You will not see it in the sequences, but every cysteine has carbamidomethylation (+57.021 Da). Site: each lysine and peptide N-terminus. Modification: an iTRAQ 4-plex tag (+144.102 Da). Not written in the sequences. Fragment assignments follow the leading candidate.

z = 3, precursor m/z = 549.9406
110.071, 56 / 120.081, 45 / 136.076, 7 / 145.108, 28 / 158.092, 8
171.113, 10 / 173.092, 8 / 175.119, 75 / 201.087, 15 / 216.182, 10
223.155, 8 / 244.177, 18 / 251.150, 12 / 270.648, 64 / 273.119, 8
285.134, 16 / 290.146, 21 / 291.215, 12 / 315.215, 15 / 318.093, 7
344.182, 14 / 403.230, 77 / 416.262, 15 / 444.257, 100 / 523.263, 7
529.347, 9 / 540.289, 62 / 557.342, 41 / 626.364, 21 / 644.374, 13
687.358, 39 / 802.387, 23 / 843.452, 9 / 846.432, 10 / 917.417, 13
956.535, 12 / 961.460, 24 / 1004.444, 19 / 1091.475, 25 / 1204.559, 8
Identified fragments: 110.07 (immonium H) | 120.08 (immonium F) | 145.11 (intact tag) | 158.09 (y1-NH3) | 173.09 (int(AE-CO)) | 175.12 (y1) | 201.09 (int(AE)) | 216.18 (a1) | 223.16 (int(HL-CO)) | 244.18 (b1) | 251.15 (int(HL)) | 270.65 (y4 2+) | 273.12 (y2-NH3) | 285.13 (int(FH)) | 290.15 (y2) | 315.22 (b2) | 318.09 (int(SDD)) | 344.18 (y5 2+) | 403.23 (y3) | 416.26 (a3) | 444.26 (b3) | 523.26 (y4-NH3) | 529.35 (a4) | 540.29 (y4) | 557.34 (b4) | 626.36 (b5-H2O) | 644.37 (b5) | 687.36 (y5) | 802.39 (y6) | 846.43 (b7) | 917.42 (y7) | 961.46 (b8) | 1004.44 (y8) | 1091.48 (y9) | 1204.56 (y10)
Assignment: VAELSSDDFHLDR
Conf.: 99%
Modified residues: only the fixed ones; Precursor mass error: -1.4 ppm; Matched intensity: 95%; Bonds covered: 12 of 12; From protein: Golgi apparatus protein 1 (Glg1, Q61543); Location: 294-306; Stretches of unproven order: none

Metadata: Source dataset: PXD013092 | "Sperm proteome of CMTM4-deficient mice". The sample was obtained from Mus musculus. Recorded for this sample: material: sperm; itraq mix: Cmtm4 knockout and wild type. enzyme=trypsin. Spectra from Q Exactive.